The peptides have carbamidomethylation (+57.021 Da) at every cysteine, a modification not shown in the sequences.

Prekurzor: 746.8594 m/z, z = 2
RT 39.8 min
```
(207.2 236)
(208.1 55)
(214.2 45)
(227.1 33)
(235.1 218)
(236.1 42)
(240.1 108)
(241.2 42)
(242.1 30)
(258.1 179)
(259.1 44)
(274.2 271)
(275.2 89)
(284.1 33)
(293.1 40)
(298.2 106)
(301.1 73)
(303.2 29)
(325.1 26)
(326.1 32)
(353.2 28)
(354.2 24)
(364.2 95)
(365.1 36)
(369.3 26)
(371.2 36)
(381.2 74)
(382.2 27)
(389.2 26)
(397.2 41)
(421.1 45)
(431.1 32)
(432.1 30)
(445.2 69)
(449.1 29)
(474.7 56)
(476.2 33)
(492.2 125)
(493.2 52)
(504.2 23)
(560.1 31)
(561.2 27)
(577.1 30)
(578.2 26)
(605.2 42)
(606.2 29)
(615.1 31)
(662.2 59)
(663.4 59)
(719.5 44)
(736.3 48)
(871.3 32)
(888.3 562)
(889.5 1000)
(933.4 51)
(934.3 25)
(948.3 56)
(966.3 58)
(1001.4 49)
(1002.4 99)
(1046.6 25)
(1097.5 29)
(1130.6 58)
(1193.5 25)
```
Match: AYEQIPEWSDVR
How sure: 99%
Elemental formula: C67H97N17O22
Monoisotopic mass: 1491.6994 Da
Error: +3.2 ppm
Cleavages seen: 8 of 11
Organism: Bacillus subtilis
Residues the ladder does not order: A1-Y2, P6-E7, V11-R12
Labelled peaks: a2 207.2, b2 235.1, y2 274.2, b3 364.2, y3-H2O 371.2, y3 389.2, y4 476.2, b4 492.2, b4 13C 493.2, b5 605.2, y5 662.2, y7 888.3, y8 1001.4

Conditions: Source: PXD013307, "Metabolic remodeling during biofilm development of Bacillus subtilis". This one is from Bacillus subtilis subsp. subtilis NCIB 3610 = ATCC 6051 = DSM 10. Sample conditions: strain: NCIB 3610; material: pellicle biofilm cells; time: 32 h. Digested with trypsin. Fragmented by HCD. Low-resolution MS/MS; allow 0.5 m/z on fragment masses.